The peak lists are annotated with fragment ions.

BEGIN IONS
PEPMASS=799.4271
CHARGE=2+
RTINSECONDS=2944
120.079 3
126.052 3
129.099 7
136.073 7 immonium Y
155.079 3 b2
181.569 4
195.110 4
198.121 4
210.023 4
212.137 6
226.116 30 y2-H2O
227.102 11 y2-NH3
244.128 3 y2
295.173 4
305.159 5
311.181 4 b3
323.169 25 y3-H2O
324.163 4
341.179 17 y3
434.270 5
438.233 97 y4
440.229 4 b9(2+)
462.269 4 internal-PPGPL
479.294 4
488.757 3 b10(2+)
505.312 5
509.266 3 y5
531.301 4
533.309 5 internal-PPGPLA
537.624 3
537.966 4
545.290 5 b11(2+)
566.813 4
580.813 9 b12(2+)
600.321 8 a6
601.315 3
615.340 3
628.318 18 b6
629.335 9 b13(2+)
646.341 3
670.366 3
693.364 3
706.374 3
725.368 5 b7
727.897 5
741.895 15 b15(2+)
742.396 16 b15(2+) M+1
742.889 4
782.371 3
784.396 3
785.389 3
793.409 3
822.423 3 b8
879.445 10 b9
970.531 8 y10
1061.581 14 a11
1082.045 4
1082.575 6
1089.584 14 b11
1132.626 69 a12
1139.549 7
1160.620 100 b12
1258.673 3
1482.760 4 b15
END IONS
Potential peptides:
* GPRGPYPPGPLAPPQP 0.99
PTMs: none
Molecular formula: C75H112N20O19
Calculated mass: 1596.8413 Da
Bond coverage: 12 of 15
Source protein: Submaxillary gland androgen-regulated protein 3B (SMR3B, P02814)
Position in protein: 25-40
Organism: Homo sapiens
Order not shown by the fragments: G1-P2, G4-Y6

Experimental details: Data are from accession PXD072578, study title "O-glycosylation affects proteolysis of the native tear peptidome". Organism: Homo sapiens. Recorded for this sample: material: tear fluid; extract: endogenous peptides (10 kDa filtrate). Take into account that no protease digestion was applied to these peptides. Setup: Orbitrap Eclipse, HCD.